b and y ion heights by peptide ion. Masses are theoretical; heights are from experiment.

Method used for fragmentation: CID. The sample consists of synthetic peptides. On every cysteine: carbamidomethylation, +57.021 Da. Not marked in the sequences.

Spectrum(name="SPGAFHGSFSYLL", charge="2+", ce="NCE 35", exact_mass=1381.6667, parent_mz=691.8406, mass_to_charge=np.array([626.2933, 569.7513, 1138.4952, 888.3999, 975.4319, 245.1860, 648.3246, 654.2994, 1251.5793, 923.4622, 597.2780, 599.7982, 1070.5305, 741.3315, 571.2875, 642.3497, 786.4033, 408.2493, 444.7036, 495.2813, 460.2191, 313.1506, 488.2196, 535.7689, 1198.5891, 242.1135, 729.3818, 462.2347, 299.1426, 371.1694]), rel_int=np.array([1000, 436, 337, 74, 67, 66, 57, 56, 41, 32, 32, 31, 29, 29, 22, 22, 19, 17, 16, 15, 14, 14, 14, 13, 8, 7, 6, 5, 2, 1]), ann=["b12²⁺", "b11²⁺", "b11", "b9", "b10", "y2", "y12²⁺", "b7", "b12", "y8", "b6", "y11²⁺", "y9", "b8", "y10²⁺", "y5", "y7", "y3", "b9²⁺", "y4", "b5", "b4", "b10²⁺", "y9²⁺", "y11", "b3", "y6", "y8²⁺", "b6²⁺", "b8²⁺"])

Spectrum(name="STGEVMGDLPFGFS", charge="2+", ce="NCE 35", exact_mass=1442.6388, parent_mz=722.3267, mass_to_charge=np.array([890.3924, 554.2609, 667.3450, 777.3083, 839.3934, 1191.5350, 970.4339, 605.2599, 474.2195, 1134.5135, 1069.5023, 253.1183, 375.1510, 662.2814, 782.3719, 1198.5449, 457.2082, 310.1397, 1338.6035, 987.4452, 246.1084]), rel_int=np.array([1000, 995, 501, 488, 410, 348, 301, 257, 142, 140, 121, 80, 71, 66, 53, 48, 42, 39, 27, 20, 4]), ann=["b9", "y5", "y6", "b8", "y8", "b12", "y9", "b6", "b5", "b11", "y10", "y2", "b4", "b7", "y7", "y11", "y4", "y3", "b13", "b10", "b3"])

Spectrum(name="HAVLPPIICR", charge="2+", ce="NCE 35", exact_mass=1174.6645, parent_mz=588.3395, mass_to_charge=np.array([755.4233, 421.2558, 421.2683, 868.5073, 967.5757, 308.1717, 308.1843, 209.1033, 1038.6128, 658.3705, 378.2153, 518.3085, 448.2337, 561.3177, 728.4454, 841.5294, 1001.5601, 501.2837, 335.1496, 329.6889, 484.2915, 175.1190, 434.7573, 615.3613]), rel_int=np.array([1000, 459, 459, 452, 447, 238, 238, 228, 100, 41, 29, 20, 13, 12, 12, 10, 10, 7, 5, 5, 4, 4, 2, 1]), ann=["y6", "b4", "b8²⁺", "y7", "y8", "b3", "b6²⁺", "b2", "y9", "y5", "y6²⁺", "b5", "y3", "y4", "b7", "b8", "b9", "b9²⁺", "y2", "y5²⁺", "y8²⁺", "y1", "y7²⁺", "b6"])